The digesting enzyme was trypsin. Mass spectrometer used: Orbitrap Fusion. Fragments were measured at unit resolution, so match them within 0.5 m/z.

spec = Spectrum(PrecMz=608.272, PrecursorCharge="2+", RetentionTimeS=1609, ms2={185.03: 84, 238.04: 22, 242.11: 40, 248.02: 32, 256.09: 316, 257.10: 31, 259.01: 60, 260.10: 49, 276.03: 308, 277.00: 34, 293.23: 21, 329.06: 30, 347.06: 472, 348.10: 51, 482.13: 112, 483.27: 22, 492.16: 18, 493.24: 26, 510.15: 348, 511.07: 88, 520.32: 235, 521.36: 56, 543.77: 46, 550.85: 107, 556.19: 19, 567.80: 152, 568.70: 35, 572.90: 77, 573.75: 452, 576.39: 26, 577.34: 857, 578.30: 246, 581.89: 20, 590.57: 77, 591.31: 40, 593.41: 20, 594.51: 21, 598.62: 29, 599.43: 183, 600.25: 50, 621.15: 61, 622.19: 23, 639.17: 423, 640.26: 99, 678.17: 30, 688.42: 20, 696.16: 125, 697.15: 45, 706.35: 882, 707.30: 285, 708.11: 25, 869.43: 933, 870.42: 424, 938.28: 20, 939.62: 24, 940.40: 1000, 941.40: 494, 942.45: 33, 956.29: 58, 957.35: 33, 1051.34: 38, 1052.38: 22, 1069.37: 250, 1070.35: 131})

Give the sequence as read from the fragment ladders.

A neutral mass of 1214.529 Da follows from the precursor at m/z 608.272 with charge 2+.

y series | from C-terminus | start H2O + H+ (19.018):
y 520.32: +501.30 = a stretch that the mass alone does not identify
y 577.34: +57.02 = G
y 706.35: +129.01 = E
y 869.43: +163.08 = Y
y 940.40: +70.97 = A
Beyond the last y ion, up to the whole peptide (MH+): 275.14 = a gap that may be C(+57.02) + D, or F + K/Q, or K/Q + M(+15.99) (this step gives no order)

For the b series, read from the N-terminus and start from a proton (1.007):
b2 276.03: +275.02 = a gap that may be C(+57.02) + D, or F + K/Q, or K/Q + M(+15.99) (this step gives no order)
b3 347.06: +71.03 = A
b4 510.15: +163.09 = Y
b5 639.17: +129.02 = E
b6 696.16: +56.99 = G
b8 956.29: +260.13 = a gap that may be E + M, or F + L/I, or L/I + M(+15.99), or P + Y (this step gives no order)
b9 1069.37: +113.08 = L/I
Gap from the last b ion to MH+ - H2O: 128.16 = K/Q

Result: [275.02]AYEG[260.13]L(K/Q), incomplete where a mass is shown. Leu and Ile weigh the same, so both are written L.

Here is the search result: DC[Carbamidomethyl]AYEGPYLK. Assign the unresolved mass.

Gap 275.02 -> DC[Carbamidomethyl] (275.058)
Gap 260.13 -> PY (260.116)
The whole peptide comes to 1214.528 Da, against 1214.529 measured.

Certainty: firm, 99%
Ions assigned: 940.40 = y8, 869.43 = y7, 706.35 = y6, 577.34 = y5, 941.40 = y8 13C, 347.06 = b3, 870.42 = y7 13C, 639.17 = b5, 510.15 = b4, 276.03 = b2, 707.30 = y6 13C, 1069.37 = b9, 578.30 = y5 13C, 520.32 = y4, 599.43 = precursor-H2O^2+, 1070.35 = b9 13C, 696.16 = b6, 482.13 = a4, 550.85 = y9^2+, 640.26 = b5 13C, 511.07 = b4 13C, 621.15 = b5-H2O, 259.01 = b2-NH3, 956.29 = b8, 521.36 = y4 13C, 697.15 = b6 13C, 242.11 = y2-H2O, 1051.34 = b9-H2O, 957.35 = b8 13C, 248.02 = a2, 329.06 = b3-H2O, 678.17 = b6-H2O, 622.19 = b5-H2O 13C, 1052.38 = b9-H2O 13C, 938.28 = b8-H2O, 688.42 = y6-H2O, 492.16 = b4-H2O